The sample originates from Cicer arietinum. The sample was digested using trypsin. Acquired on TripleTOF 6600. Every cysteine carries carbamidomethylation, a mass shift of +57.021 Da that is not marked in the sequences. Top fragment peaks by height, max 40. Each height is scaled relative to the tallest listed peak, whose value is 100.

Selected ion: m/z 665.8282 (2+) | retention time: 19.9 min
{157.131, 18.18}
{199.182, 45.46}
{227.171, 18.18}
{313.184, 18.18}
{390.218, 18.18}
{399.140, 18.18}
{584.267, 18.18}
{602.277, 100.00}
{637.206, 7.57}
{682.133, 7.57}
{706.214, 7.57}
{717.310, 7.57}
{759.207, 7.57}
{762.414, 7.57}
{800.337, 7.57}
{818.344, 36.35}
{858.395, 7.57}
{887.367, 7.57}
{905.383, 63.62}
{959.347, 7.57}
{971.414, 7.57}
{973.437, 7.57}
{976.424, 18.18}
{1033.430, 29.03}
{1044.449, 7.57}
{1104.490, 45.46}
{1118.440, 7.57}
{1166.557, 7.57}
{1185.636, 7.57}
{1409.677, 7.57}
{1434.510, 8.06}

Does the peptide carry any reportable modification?
No, none.

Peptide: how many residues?
Residues: 14.

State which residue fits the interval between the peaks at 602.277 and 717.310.
It works out to 115.033, which fits aspartate (D) (residue mass 115.027).

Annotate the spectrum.
602.277 y6, 905.383 y9, 199.182 a2, 1104.490 y12, 818.344 y8, 1033.430 y11, 227.171 b2, 313.184 int LAGA, 584.267 y6-H2O, 976.424 y10, 717.310 y7, 800.337 y8-H2O, 887.367 y9-H2O

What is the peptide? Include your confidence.
LLAGASTDPDDAGK - very strong

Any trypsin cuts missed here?
It has none.

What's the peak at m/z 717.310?
m/z 717.310 is labelled y7, which refers to the last 7 residues (DPDDAGK), charge 1+.

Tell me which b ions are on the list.
b2.

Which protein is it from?
Chitinase 2-like (LOC101499824, A0A1S2XFQ3), residues 236 to 249; the same sequence is also encoded elsewhere (other genes: 1).